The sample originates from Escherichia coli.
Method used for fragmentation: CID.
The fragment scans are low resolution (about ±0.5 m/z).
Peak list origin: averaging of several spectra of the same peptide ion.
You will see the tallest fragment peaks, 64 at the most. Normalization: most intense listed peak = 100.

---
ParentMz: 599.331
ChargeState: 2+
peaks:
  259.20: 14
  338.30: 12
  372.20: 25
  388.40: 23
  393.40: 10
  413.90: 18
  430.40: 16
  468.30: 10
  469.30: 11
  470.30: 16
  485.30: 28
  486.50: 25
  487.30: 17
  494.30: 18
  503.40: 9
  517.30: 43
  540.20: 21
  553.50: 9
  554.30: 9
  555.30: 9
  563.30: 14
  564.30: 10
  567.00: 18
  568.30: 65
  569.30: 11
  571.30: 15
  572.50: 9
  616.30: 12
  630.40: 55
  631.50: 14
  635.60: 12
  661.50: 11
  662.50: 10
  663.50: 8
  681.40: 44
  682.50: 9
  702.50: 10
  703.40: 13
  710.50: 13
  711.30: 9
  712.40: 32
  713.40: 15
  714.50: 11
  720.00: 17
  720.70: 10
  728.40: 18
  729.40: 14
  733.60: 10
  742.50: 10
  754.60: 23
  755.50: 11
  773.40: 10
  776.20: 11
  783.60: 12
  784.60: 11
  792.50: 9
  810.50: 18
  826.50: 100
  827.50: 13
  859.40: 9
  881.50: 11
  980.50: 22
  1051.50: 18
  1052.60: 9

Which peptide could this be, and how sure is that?
E(-18.01)M(+15.99)LPVLEAVAK
How sure: near certain

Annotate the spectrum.
y4 = 388.40, y5 = 517.30, y6 = 630.40, y8 = 826.50, y8(2+) = 413.90, y9(2+) = 470.30, b3 = 372.20, b4 = 469.30, b5 = 568.30, b6 = 681.40, b7 = 810.50, b8 = 881.50, b9 = 980.50, b10 = 1051.50, y7-NH3 = 712.40, b7-H2O = 792.50, b2 or y5(2+) = 259.20, b5 M+1 = 569.30, y6 M+1 = 631.50, b6 M+1 = 682.50, y7-NH3 M+1 = 713.40, y8 M+1 = 827.50, b10 M+1 = 1052.60

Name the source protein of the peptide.
Chaperonin GroEL (groEL, P0A6F5), residues 232 to 242.